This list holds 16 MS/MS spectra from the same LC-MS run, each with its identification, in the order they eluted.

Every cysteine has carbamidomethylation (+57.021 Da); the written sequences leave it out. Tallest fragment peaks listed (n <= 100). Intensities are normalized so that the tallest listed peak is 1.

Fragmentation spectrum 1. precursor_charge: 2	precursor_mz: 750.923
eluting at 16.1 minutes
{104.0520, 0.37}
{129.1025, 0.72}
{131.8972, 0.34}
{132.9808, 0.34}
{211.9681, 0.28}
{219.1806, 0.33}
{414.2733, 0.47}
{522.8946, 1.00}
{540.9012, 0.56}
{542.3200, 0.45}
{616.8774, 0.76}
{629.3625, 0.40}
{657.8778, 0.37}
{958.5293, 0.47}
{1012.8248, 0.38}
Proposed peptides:
- VSKVENSKSPALNK | good
Molecular formula: C64H113N19O22 | Bonds covered: 5 of 13 | Protein: Small ribosomal subunit protein uS12 (rpsL, A0ABM5M3Y7)
Fragment annotation: 542.3200: y5; 629.3625: y6; 958.5293: y9; 657.8778: y12 2+; 414.2733: b4; 129.1025: y1-H2O

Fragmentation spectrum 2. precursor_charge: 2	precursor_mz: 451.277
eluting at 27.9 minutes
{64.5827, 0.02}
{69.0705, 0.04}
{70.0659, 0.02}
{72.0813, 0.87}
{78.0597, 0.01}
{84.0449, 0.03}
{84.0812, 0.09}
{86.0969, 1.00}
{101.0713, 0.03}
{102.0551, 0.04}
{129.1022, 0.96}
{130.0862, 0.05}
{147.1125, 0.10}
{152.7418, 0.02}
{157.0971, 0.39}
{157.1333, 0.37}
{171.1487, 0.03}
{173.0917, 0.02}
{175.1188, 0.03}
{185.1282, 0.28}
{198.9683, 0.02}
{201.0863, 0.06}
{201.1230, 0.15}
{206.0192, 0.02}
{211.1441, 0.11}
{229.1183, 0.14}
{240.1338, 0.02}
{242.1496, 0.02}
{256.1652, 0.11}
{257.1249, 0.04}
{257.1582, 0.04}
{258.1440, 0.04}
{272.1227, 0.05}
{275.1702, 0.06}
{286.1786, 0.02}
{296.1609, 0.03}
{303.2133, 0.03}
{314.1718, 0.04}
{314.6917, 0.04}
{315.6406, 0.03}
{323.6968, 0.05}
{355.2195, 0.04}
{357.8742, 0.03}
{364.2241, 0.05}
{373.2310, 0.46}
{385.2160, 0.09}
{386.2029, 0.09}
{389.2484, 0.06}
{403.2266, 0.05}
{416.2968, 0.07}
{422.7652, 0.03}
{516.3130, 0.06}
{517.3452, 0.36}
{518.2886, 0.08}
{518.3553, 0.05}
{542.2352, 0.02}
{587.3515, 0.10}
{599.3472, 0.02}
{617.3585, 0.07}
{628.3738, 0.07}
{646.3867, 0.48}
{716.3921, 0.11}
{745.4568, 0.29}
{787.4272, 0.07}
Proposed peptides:
- GVVETLRK | firm
Molecular formula: C39H72N12O12 | Bonds covered: 7 of 7 | Protein: ATP synthase subunit alpha (atpA, A0ABM5M297)
Fragment annotation: 147.1125: y1; 303.2133: y2; 416.2968: y3; 517.3452: y4; 646.3867: y5; 323.6968: y5 2+; 745.4568: y6; 373.2310: y6 2+; 422.7652: y7 2+; 157.0971: b2; 256.1652: b3; 130.0862: y1-NH3; 628.3738: y5-H2O; 314.6917: y5-H2O 2+; 364.2241: y6-H2O 2+; 129.1022: a2; 201.1230: int. VE-CO; 229.1183: int. VE; 72.0813: immonium V; 84.0449: immonium E-H2O; 84.0812: immonium K-NH3; 86.0969: immonium L/I; 102.0551: immonium E
Likely interfering peptide: IAEAIQQK, charge 2, m/z 450.76; its peaks: 185.1282: b2; 275.1702: y2; 314.1718: b3; 403.2266: y3; 516.3130: y4; 587.3515: y5; 716.3921: y6; 787.4272: y7

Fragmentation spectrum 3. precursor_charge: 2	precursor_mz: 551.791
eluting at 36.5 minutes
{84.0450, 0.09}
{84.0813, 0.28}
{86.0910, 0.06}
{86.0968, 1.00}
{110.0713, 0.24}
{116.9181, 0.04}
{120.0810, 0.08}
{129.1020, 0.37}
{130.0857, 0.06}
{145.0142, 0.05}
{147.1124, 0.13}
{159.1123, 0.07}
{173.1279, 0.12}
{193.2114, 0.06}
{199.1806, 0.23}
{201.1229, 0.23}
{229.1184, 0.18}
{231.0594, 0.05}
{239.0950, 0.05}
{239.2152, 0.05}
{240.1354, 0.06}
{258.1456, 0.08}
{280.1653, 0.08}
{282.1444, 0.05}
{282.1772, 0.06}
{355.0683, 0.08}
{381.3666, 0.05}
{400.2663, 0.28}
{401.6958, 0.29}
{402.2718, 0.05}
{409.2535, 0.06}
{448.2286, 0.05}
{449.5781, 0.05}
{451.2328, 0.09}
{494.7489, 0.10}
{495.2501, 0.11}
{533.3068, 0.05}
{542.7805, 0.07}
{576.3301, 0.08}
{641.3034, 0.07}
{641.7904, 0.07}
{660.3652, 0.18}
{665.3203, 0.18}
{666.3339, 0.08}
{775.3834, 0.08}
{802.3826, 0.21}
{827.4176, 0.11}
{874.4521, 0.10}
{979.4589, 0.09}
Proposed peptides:
- VEVDIRDEK | firm
Molecular formula: C46H79N13O18 | Bonds covered: 5 of 8 | Protein: Threonine--tRNA ligase (thrS, A0ABM5LZS5)
Fragment annotation: 147.1124: y1; 660.3652: y5; 775.3834: y6; 874.4521: y7; 229.1184: b2; 827.4176: b7; 129.1020: y1-H2O; 130.0857: y1-NH3; 258.1456: y2-H2O; 201.1229: a2; 542.7805: precursor-H2O 2+; 84.0450: immonium E-H2O; 84.0813: immonium K-NH3; 86.0968: immonium L/I

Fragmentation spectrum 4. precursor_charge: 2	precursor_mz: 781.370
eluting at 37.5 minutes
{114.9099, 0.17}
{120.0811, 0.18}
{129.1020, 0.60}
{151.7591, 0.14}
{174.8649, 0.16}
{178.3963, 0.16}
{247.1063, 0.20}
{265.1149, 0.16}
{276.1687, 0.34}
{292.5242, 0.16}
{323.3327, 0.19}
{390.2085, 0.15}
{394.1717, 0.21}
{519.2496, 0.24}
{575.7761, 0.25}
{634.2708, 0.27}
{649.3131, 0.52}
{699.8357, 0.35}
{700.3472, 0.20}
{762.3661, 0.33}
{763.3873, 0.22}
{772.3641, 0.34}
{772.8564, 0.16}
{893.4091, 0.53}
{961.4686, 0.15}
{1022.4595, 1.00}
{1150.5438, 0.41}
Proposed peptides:
- YTFKEMKDETNR | firm
Molecular formula: C67H104N18O23S | Bonds covered: 9 of 11 | Protein: acetate--CoA ligase (BATR1942_12650, A0ABM5M020)
Fragment annotation: 390.2085: y3; 519.2496: y4; 634.2708: y5; 762.3661: y6; 893.4091: y7; 1022.4595: y8; 1150.5438: y9; 575.7761: y9 2+; 649.3131: y10 2+; 699.8357: y11 2+; 265.1149: b2; 247.1063: b2-H2O; 394.1717: b3-H2O; 772.3641: precursor-H2O 2+; 772.8564: precursor-NH3 2+; 276.1687: int. FK; 120.0811: immonium F

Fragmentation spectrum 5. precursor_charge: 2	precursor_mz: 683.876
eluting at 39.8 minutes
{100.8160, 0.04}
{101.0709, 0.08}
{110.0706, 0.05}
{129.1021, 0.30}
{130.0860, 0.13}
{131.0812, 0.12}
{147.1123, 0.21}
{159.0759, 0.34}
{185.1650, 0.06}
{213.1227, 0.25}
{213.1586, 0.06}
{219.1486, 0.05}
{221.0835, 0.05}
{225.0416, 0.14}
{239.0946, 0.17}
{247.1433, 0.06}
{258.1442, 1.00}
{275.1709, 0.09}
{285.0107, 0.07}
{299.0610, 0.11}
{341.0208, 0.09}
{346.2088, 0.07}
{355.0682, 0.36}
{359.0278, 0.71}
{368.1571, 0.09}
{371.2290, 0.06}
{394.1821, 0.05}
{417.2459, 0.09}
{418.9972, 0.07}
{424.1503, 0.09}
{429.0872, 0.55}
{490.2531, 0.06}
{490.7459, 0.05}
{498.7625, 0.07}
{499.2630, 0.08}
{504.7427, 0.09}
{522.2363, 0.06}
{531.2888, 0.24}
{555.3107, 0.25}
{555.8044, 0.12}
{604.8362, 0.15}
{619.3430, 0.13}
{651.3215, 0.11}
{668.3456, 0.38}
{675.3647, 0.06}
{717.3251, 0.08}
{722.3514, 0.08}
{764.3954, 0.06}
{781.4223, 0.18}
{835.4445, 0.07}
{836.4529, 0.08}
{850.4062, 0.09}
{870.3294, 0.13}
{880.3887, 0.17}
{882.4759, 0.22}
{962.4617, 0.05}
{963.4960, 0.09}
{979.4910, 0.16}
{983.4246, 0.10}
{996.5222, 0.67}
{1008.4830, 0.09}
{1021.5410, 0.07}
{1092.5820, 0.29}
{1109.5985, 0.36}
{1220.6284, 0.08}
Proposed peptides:
- SAVINTLHNAAQK | firm
Molecular formula: C58H99N19O19 | Bonds covered: 11 of 12 | Protein: tRNA N6-adenosine threonylcarbamoyltransferase (tsaD, A0ABM5LT82)
Fragment annotation: 147.1123: y1; 275.1709: y2; 346.2088: y3; 417.2459: y4; 531.2888: y5; 668.3456: y6; 781.4223: y7; 882.4759: y8; 996.5222: y9; 498.7625: y9 2+; 1109.5985: y10; 555.3107: y10 2+; 604.8362: y11 2+; 159.0759: b2; 258.1442: b3; 371.2290: b4; 836.4529: b8; 1021.5410: b10; 1092.5820: b11; 1220.6284: b12; 129.1021: y1-H2O; 130.0860: y1-NH3; 651.3215: y6-NH3; 764.3954: y7-NH3; 979.4910: y9-NH3; 490.2531: y9-NH3 2+; 131.0812: a2; 675.3647: precursor-NH3 2+; 185.1650: int. VI-CO; 213.1586: int. VI; 394.1821: int. HNAA; 101.0709: immonium Q; 110.0706: immonium H; 499.2630: y9 2+ iso1

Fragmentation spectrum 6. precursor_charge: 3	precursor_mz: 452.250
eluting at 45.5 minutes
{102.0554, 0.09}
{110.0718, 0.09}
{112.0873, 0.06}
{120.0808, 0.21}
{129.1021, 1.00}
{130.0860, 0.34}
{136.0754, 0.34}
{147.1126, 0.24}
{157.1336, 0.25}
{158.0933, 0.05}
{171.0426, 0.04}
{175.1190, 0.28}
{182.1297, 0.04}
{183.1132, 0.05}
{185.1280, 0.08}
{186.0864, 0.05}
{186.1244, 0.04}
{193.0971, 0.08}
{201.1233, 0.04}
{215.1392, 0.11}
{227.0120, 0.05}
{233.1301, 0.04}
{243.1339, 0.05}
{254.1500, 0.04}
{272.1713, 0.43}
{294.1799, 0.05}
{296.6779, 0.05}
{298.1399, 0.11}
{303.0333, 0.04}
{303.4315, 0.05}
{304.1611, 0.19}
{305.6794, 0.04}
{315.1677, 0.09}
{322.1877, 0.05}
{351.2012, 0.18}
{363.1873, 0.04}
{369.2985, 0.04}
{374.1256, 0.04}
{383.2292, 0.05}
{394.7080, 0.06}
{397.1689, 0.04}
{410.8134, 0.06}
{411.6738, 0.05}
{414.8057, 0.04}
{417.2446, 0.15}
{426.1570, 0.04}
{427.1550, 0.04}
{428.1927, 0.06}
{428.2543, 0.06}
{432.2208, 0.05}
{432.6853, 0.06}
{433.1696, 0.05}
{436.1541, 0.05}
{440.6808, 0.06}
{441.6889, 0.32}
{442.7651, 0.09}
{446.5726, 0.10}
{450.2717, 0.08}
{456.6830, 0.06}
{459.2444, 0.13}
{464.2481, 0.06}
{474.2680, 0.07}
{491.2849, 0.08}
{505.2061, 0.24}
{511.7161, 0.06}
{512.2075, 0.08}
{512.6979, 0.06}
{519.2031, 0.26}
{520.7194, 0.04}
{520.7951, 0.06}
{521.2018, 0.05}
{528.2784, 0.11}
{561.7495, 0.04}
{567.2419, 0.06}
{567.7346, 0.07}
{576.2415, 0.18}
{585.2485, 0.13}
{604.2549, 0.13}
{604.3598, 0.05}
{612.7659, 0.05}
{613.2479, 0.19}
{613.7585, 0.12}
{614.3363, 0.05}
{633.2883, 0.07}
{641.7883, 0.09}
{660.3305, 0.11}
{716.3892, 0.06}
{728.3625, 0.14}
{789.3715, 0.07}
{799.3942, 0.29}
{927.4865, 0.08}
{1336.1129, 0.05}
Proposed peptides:
- KADIKADYVGFK | firm
Molecular formula: C63H99N15O18 | Bonds covered: 8 of 11 | Protein: Hypoxanthine phosphoribosyltransferase (BATR1942_18950, A0ABN3ZKK4)
Fragment annotation: 147.1126: y1; 294.1799: y2; 351.2012: y3; 450.2717: y4; 728.3625: y6; 799.3942: y7; 927.4865: y8; 464.2481: y8 2+; 520.7951: y9 2+; 315.1677: b3; 428.2543: b4; 129.1021: y1-H2O; 130.0860: y1-NH3; 182.1297: b2-H2O; 183.1132: b2-NH3; 298.1399: b3-NH3; 305.6794: b6-NH3 2+; 446.5726: precursor-NH3 3+; 120.0808: immonium F; 136.0754: immonium Y

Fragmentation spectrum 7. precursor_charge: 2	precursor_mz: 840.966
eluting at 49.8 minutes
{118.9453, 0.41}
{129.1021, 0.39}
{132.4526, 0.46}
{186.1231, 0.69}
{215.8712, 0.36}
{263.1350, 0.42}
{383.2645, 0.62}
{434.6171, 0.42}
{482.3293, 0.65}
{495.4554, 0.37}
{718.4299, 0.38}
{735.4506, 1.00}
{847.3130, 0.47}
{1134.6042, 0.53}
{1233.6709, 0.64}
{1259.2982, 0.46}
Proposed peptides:
- GKVYVFDHPLIQHK | good
Molecular formula: C80H121N21O19 | Bonds covered: 4 of 13 | Protein: Uracil phosphoribosyltransferase (upp, A0ABM5M1W8)
Fragment annotation: 735.4506: y6; 1134.6042: y9; 1233.6709: y10; 186.1231: b2; 129.1021: y1-H2O; 718.4299: y6-NH3

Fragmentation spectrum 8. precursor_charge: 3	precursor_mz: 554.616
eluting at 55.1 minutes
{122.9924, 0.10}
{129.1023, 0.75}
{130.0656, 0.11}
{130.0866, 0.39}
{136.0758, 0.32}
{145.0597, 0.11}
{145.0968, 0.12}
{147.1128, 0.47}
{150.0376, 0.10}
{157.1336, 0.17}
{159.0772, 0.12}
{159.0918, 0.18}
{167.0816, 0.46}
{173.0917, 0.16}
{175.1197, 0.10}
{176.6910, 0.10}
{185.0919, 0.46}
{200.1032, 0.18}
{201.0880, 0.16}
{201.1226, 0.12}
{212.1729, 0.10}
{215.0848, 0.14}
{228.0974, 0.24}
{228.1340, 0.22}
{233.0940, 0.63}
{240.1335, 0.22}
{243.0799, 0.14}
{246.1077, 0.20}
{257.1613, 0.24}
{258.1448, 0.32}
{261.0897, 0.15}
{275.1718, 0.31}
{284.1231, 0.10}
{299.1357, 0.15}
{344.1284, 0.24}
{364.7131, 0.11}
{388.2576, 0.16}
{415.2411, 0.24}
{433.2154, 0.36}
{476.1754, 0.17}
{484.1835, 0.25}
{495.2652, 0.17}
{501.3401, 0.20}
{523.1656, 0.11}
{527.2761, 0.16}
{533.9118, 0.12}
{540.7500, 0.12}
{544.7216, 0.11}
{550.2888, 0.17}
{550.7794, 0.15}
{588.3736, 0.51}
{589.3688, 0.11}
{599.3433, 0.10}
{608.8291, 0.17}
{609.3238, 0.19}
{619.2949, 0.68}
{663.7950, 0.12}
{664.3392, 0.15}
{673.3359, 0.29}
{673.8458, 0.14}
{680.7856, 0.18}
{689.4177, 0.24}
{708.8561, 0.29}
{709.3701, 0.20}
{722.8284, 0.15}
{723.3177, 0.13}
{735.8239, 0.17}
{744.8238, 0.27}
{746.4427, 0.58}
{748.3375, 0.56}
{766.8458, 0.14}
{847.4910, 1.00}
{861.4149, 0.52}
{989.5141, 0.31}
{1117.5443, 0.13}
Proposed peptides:
- SGTAEVQKLEWSNGR | firm
Molecular formula: C70H112N22O25 | Bonds covered: 10 of 14 | Protein: YtmB (BATR1942_13070, A0ABM5M068)
Fragment annotation: 175.1197: y1; 433.2154: y4; 619.2949: y5; 748.3375: y6; 861.4149: y7; 989.5141: y8; 495.2652: y8 2+; 608.8291: y10 2+; 673.3359: y11 2+; 708.8561: y12 2+; 145.0597: b2; 246.1077: b3; 550.2888: y9-H2O 2+; 550.7794: y9-NH3 2+; 664.3392: y11-H2O 2+; 228.0974: b3-H2O; 299.1357: b4-H2O; 159.0918: immonium W
Likely interfering peptide: EMTGTSLIQK, charge 2, m/z 554.29; its peaks: 147.1128: y1; 261.0897: b2; 275.1718: y2; 388.2576: y3; 501.3401: y4; 588.3736: y5; 689.4177: y6; 746.4427: y7; 847.4910: y8

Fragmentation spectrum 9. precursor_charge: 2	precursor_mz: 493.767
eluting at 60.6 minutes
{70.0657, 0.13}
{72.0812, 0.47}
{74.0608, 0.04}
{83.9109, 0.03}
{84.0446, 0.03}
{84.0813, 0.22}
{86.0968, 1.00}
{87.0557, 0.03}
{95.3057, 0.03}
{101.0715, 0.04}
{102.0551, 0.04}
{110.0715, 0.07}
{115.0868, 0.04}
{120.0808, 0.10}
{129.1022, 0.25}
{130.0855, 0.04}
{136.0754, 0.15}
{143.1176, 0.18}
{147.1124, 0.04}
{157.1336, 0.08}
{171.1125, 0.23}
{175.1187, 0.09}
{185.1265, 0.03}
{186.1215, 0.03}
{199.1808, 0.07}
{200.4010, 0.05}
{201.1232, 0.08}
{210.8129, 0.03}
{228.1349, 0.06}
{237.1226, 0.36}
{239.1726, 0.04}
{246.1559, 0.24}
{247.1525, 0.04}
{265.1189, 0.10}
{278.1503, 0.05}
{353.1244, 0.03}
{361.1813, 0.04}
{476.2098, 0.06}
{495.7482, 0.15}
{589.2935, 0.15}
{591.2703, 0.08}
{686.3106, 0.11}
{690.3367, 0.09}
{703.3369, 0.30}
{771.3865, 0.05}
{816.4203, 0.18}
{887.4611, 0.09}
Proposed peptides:
- VAINLDDAR | firm
Molecular formula: C41H71N13O15 | Bonds covered: 8 of 8 | Protein: Pyrrolidone-carboxylate peptidase (pcp, A0ABM5M421)
Fragment annotation: 175.1187: y1; 246.1559: y2; 361.1813: y3; 476.2098: y4; 589.2935: y5; 703.3369: y6; 816.4203: y7; 887.4611: y8; 171.1125: b2; 686.3106: y6-NH3; 143.1176: a2; 157.1336: int. AI-CO; 185.1265: int. AI; 228.1349: int. IN; 72.0812: immonium V; 86.0968: immonium L/I; 87.0557: immonium N

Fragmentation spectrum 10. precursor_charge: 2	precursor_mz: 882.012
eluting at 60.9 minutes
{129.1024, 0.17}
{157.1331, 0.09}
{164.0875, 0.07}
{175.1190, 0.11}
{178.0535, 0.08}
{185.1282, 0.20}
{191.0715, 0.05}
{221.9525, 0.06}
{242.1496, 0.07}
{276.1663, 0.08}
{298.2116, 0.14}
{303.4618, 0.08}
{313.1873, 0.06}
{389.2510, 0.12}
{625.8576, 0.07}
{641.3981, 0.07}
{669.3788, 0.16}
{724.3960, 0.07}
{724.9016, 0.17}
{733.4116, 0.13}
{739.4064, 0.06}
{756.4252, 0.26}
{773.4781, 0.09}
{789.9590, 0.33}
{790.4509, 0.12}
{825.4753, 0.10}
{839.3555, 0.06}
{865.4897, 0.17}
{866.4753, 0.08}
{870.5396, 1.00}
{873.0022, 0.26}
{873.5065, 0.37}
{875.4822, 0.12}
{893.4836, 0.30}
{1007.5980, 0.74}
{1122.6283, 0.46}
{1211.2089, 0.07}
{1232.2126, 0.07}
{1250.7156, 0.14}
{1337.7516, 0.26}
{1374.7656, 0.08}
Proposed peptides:
- LALQSKDHPTALVLTR | firm
Molecular formula: C78H135N23O23 | Bonds covered: 12 of 15 | Protein: Transketolase (BATR1942_06975, A0ABM5LWU4)
Fragment annotation: 175.1190: y1; 276.1663: y2; 389.2510: y3; 773.4781: y7; 870.5396: y8; 1007.5980: y9; 1122.6283: y10; 1250.7156: y11; 625.8576: y11 2+; 1337.7516: y12; 669.3788: y12 2+; 733.4116: y13 2+; 789.9590: y14 2+; 825.4753: y15 2+; 185.1282: b2; 298.2116: b3; 641.3981: b6; 756.4252: b7; 893.4836: b8; 1374.7656: b13; 724.3960: y13-H2O 2+; 724.9016: y13-NH3 2+; 875.4822: b8-H2O; 157.1331: a2; 865.4897: a8; 873.0022: precursor-H2O 2+; 873.5065: precursor-NH3 2+; 242.1496: int. LQ; 313.1873: int. ALQ

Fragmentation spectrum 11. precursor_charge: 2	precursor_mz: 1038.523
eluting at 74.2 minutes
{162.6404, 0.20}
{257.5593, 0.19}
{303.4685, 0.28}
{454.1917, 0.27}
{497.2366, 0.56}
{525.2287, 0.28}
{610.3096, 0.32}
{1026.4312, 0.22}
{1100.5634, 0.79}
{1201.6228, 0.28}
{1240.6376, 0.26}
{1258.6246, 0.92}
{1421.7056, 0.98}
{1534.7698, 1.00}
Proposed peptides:
- AAENGVLYGTPTAHEVTFAK | good
Molecular formula: C93H142N24O30 | Bonds covered: 5 of 19 | Protein: Glutamate-1-semialdehyde 2,1-aminomutase (hemL, A0ABM5LUE2)
Fragment annotation: 1100.5634: y10; 1201.6228: y11; 1258.6246: y12; 1421.7056: y13; 1534.7698: y14; 1240.6376: y12-H2O; 525.2287: b6-NH3

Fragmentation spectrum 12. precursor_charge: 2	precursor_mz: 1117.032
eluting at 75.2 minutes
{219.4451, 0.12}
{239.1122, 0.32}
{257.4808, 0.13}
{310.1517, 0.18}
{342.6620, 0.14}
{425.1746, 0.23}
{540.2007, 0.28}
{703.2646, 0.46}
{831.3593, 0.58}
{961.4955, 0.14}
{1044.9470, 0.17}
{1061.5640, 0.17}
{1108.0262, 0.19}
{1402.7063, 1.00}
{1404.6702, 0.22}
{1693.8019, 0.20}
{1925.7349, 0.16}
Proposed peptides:
- THADDYKPEDLQDISSSIAK | good
Molecular formula: C95H149N25O37 | Bonds covered: 6 of 19 | Protein: Hit-family hydrolase (BATR1942_02645, A0ABM5LU96)
Fragment annotation: 1402.7063: y13; 239.1122: b2; 310.1517: b3; 425.1746: b4; 540.2007: b5; 703.2646: b6; 831.3593: b7; 1108.0262: precursor-H2O 2+

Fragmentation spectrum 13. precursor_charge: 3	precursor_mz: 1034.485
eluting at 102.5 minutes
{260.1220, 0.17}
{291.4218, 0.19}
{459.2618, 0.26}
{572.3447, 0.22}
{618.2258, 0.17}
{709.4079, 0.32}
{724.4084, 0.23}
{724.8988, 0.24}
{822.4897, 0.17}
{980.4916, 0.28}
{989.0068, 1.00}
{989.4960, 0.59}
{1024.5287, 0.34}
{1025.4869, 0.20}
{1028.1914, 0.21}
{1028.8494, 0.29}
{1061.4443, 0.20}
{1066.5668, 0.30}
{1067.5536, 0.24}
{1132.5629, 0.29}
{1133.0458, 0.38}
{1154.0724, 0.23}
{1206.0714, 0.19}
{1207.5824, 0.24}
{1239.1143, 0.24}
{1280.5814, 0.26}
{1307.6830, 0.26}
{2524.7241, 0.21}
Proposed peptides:
- TASASCLM[+15.9949]TDAPGEVSEAQLDELHLAVNR | good
Molecular formula: C127H209N37O49S2 | Bonds covered: 11 of 28 | Protein: Aspartate--tRNA(Asp/Asn) ligase (aspS, A0ABM5LZS3)
Fragment annotation: 459.2618: y4; 572.3447: y5; 709.4079: y6; 822.4897: y7; 1066.5668: y9; 1307.6830: y11; 989.0068: y18 2+; 1024.5287: y19 2+; 1132.5629: y21 2+; 1206.0714: y22 2+; 260.1220: b3; 980.4916: y18-NH3 2+; 1061.4443: b11-CH4SO

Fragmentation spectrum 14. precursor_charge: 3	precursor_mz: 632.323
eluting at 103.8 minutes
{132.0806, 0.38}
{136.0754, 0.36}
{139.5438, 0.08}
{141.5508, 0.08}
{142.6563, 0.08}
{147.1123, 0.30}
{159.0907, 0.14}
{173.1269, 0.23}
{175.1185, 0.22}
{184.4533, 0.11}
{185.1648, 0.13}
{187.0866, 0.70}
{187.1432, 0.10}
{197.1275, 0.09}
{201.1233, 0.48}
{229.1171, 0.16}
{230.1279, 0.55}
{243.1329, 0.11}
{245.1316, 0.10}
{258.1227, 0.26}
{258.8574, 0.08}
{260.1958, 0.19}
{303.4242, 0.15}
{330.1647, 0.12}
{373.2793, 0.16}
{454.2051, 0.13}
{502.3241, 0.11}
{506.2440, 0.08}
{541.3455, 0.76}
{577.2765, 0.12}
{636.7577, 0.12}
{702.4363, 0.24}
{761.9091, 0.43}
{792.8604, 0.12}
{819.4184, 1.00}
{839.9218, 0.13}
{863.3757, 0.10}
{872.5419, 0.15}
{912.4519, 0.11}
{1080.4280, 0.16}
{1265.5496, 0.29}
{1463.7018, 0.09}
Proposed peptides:
- AWDNRYGCGLSIELLK | firm
Molecular formula: C84H131N23O25S | Bonds covered: 11 of 15 | Protein: Glutamyl aminopeptidase (BATR1942_12735, A0ABM5M0B0)
Fragment annotation: 147.1123: y1; 260.1958: y2; 373.2793: y3; 187.1432: y3 2+; 502.3241: y4; 702.4363: y6; 872.5419: y8; 761.9091: y13 2+; 819.4184: y14 2+; 912.4519: y15 2+; 258.1227: b2; 863.3757: b7; 1080.4280: b9; 230.1279: a2; 173.1269: int. LS-CO; 201.1233: int. LS; 243.1329: int. IE; 330.1647: int. SIE; 136.0754: immonium Y; 159.0907: immonium W

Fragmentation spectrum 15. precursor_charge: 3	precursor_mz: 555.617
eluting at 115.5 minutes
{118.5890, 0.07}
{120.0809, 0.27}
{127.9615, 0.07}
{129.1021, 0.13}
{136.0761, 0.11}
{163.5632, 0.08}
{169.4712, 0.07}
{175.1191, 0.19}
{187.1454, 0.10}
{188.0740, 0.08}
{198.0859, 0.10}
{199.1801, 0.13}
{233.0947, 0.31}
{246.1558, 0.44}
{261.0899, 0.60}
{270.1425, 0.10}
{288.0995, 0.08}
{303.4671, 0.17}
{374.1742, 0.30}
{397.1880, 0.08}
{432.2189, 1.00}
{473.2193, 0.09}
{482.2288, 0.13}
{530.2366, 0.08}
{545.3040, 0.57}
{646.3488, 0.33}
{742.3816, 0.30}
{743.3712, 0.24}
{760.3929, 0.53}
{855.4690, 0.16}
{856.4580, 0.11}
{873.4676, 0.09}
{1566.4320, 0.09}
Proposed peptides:
- MEILSSMLNTLGEAR | firm
Molecular formula: C69H121N19O24S2 | Bonds covered: 8 of 14 | Protein: Polyribonucleotide nucleotidyltransferase (pnp, A0ABM5LWP3)
Fragment annotation: 175.1191: y1; 246.1558: y2; 432.2189: y4; 545.3040: y5; 646.3488: y6; 760.3929: y7; 261.0899: b2; 374.1742: b3; 742.3816: y7-H2O; 743.3712: y7-NH3; 855.4690: y8-H2O; 856.4580: y8-NH3; 233.0947: a2

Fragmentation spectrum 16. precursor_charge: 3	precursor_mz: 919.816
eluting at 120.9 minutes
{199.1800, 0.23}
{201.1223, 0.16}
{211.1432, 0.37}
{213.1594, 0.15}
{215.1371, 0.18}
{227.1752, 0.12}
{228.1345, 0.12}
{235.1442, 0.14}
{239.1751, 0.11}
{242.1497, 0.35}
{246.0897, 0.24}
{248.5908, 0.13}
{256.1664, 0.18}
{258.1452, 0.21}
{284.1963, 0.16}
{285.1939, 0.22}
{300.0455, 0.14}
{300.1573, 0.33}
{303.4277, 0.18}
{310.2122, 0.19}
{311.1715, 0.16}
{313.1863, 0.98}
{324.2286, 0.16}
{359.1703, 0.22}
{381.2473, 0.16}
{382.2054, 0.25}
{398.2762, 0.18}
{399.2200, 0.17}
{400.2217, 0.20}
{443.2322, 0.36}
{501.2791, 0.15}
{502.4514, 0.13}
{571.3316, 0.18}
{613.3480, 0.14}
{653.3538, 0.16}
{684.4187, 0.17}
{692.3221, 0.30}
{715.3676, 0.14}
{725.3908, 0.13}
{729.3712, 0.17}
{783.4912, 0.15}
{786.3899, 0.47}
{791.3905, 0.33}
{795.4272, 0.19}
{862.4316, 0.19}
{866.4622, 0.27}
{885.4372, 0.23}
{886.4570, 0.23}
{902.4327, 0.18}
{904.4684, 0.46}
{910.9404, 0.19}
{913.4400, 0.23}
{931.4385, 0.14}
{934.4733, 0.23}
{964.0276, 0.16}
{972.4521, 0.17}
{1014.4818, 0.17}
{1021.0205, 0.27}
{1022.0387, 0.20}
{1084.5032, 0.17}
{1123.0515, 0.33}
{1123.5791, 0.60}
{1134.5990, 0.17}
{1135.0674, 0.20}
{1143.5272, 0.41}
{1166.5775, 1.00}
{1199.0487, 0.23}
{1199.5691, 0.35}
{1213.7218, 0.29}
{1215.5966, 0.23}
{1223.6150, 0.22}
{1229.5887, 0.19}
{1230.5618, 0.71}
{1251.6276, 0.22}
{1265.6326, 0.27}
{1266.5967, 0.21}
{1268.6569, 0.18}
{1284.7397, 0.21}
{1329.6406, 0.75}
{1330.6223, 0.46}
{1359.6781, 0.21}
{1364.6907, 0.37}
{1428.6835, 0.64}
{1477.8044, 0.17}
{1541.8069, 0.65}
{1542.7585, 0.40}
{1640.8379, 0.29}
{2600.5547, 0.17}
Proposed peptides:
- AAIGLSGFTDALVLVVSEETGKM[+15.9949]SFAK | good
Molecular formula: C123H201N29O40S | Bonds covered: 13 of 26 | Protein: Diadenylate cyclase (dacB, A0ABM5LXJ3)
Fragment annotation: 885.4372: y8; 443.2322: y8 2+; 1014.4818: y9; 1143.5272: y10; 1230.5618: y11; 1329.6406: y12; 1428.6835: y13; 1541.8069: y14; 1640.8379: y15; 1021.0205: y19 2+; 1123.0515: y21 2+; 1166.5775: y22 2+; 1251.6276: y24 2+; 256.1664: b3; 313.1863: b4; 201.1223: y2-NH3; 1265.6326: y12-CH4SO; 1364.6907: y13-CH4SO; 904.4684: y17-NH3 2+; 242.1497: int. AIG; 258.1452: int. GLS; 284.1963: int. IGL; 399.2200: int. DALV

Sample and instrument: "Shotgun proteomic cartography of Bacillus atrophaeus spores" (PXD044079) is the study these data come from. Species sampled: Bacillus atrophaeus ATCC 9372. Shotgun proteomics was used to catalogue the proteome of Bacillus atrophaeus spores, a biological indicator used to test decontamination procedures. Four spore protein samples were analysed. Sample details: strain: ATCC 9372; material: spores; extract: SDS-PAGE single band, trypsin digest. The proteins were cleaved with trypsin. For these measurements the instrument was Q Exactive HF.